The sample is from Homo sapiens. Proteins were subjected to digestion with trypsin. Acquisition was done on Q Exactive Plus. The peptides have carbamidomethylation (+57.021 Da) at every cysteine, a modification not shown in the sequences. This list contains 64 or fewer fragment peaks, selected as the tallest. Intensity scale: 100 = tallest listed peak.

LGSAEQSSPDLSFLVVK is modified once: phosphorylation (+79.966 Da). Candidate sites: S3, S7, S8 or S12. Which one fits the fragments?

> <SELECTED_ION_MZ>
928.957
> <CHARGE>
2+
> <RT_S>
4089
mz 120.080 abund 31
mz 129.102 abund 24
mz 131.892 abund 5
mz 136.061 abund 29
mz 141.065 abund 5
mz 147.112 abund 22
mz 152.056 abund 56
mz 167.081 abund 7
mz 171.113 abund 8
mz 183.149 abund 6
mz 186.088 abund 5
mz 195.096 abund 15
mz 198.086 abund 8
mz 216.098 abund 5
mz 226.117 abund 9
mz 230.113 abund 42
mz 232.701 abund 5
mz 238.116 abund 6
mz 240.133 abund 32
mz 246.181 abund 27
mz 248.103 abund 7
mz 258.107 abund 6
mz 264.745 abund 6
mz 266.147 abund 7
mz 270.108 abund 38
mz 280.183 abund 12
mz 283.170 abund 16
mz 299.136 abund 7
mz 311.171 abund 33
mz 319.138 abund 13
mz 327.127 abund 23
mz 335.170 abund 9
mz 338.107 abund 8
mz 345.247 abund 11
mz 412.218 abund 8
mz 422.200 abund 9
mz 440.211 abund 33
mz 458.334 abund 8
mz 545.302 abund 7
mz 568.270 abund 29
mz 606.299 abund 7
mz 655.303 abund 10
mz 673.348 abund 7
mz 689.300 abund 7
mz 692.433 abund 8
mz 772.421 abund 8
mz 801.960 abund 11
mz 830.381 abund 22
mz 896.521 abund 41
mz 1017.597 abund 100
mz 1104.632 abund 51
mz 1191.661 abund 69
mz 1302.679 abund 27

Evidence: b3 at 338.107 and y11 at 1191.661. Fits S3. Does not fit S7. A modification at S3 accounts for b3 at 338.107, y10 at 1104.632 and y11 at 1191.661, whereas one at S8 does not. The evidence from y9 at 1017.597, y10 at 1104.632 and y11 at 1191.661 fits S3 and not S12. The modification lies on S3, hence LGS(ph)AEQSSPDLSFLVVK.

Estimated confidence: 0.99
Fragment matches: {"147.112": "y1", "246.181": "y2", "345.247": "y3", "458.334": "y4", "692.433": "y6", "1017.597": "y9", "1104.632": "y10", "1191.661": "y11", "171.113": "b2", "338.107": "b3", "129.102": "y1-H2O", "240.133": "b3-H3PO4", "311.171": "b4-H3PO4", "440.211": "b5-H3PO4", "568.270": "b6-H3PO4", "655.303": "b7-H3PO4", "198.086": "internal QS-H2O", "216.098": "internal QS", "230.113": "internal EQ-CO", "258.107": "internal EQ", "120.080": "immonium F"}